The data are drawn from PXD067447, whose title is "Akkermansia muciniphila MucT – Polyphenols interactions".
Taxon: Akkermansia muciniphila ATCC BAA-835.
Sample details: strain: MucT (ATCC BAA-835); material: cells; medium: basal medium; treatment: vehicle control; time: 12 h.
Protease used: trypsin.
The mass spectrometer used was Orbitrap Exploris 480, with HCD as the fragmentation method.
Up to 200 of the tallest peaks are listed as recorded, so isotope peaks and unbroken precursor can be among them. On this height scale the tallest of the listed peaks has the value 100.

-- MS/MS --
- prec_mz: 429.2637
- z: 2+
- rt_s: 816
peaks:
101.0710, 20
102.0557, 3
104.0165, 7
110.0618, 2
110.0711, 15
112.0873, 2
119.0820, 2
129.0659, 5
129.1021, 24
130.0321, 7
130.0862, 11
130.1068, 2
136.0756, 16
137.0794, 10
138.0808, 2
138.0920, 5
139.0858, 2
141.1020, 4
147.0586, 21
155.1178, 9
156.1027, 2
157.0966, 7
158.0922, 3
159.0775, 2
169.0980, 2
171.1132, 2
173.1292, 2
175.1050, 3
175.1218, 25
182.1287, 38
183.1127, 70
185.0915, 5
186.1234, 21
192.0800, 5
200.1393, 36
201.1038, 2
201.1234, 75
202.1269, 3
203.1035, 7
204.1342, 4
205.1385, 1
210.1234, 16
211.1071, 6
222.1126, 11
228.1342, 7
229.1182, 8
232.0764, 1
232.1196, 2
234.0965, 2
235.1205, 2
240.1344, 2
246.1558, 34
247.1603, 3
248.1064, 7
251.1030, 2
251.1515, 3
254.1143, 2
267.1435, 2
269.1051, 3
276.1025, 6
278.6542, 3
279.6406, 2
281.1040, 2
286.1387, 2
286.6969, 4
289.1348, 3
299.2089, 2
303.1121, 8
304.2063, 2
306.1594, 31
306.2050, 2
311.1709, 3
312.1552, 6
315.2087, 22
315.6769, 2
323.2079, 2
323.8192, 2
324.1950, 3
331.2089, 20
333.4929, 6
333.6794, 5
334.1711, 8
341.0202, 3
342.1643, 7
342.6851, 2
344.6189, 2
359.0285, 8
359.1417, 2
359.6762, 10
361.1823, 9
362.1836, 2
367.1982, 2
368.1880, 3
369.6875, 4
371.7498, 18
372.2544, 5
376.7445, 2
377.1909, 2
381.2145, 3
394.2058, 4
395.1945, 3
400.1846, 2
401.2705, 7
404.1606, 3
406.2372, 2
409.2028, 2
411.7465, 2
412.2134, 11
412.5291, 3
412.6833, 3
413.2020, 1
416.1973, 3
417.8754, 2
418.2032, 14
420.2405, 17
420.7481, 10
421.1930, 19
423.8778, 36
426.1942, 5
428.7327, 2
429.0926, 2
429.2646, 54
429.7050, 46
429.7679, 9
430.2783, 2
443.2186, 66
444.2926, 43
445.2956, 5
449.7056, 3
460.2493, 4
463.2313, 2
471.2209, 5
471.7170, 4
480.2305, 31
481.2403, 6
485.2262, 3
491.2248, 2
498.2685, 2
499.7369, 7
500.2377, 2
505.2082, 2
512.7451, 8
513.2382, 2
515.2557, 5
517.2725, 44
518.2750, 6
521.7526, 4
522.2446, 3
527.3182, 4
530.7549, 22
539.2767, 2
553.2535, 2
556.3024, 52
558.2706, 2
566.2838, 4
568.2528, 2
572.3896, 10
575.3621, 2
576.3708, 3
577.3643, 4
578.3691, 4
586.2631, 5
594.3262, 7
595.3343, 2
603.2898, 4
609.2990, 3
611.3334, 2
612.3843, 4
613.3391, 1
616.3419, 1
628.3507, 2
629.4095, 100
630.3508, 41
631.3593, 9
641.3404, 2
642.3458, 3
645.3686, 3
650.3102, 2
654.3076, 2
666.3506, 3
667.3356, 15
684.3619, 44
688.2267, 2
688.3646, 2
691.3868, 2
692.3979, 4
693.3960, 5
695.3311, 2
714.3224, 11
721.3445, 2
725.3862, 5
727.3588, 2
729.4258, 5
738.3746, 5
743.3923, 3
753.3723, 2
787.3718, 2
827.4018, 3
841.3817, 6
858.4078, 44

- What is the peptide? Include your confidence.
  DIGKIGVR
Est. probability: 99%
Other contenders: none found

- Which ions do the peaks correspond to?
  629.4095	y6
201.1234	a2
429.2646	parent^2+
444.2926	y4
175.1218	y1
315.2087	y6^2+
331.2089	y3
371.7498	y7^2+
572.3896	y5
420.7481	parent-NH3^2+
429.7679	parent^2+ isotope
229.1182	b2
211.1071	b2-H2O
372.2544	y7^2+ isotope
445.2956	y4 isotope
286.6969	y5^2+
612.3843	y6-NH3
527.3182	b5
202.1269	a2 isotope
158.0922	y1-NH3
299.2089	int. IGK
112.0873	imm(R-NH3)
286.1387	b3
Looks chimeric with: QVIGVDAR (2+, m/z 429.25): b2 228.1342, y2 246.1558, y3 361.1823, y4 460.2493, y5 517.2725, y7 729.4258